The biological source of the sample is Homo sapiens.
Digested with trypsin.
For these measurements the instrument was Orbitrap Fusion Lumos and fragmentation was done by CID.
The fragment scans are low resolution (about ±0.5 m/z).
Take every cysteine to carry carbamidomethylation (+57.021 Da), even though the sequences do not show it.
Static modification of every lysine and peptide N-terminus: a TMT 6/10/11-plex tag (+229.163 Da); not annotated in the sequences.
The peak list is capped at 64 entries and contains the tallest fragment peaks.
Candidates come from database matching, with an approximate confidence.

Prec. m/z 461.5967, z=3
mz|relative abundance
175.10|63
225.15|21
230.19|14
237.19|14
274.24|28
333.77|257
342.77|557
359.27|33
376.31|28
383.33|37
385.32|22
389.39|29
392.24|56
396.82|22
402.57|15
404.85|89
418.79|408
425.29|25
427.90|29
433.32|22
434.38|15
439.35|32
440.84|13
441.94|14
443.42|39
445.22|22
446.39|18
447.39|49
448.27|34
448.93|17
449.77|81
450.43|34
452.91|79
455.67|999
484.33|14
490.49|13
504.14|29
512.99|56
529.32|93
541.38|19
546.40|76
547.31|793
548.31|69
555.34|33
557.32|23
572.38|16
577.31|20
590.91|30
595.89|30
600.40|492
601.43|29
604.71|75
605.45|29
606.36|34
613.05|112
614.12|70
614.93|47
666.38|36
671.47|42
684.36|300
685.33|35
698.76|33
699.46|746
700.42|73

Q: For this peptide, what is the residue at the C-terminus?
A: Arginine [R].

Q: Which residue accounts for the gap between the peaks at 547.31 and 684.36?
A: The gap comes to 137.05. The residue that fits is histidine (H), residue mass 137.06.

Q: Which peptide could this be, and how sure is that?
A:
#1 ELGAVHSWVR (confident)

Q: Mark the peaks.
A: 175.10 y1; 274.24 y2; 333.77 y5-H2O++; 342.77 y5++; 359.27 b1; 392.24 y6++; 418.79 b6++; 455.67 parent-H2O+++; 529.32 b3; 547.31 y4; 548.31 y4 isotope; 555.34 b8++; 600.40 b4; 601.43 b4 isotope; 684.36 y5; 685.33 y5 isotope; 699.46 b5; 700.42 b5 isotope

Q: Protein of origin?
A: Period circadian protein homolog 1 (PER1, O15534), residues 1180 to 1189.

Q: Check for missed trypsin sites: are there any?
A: None were missed.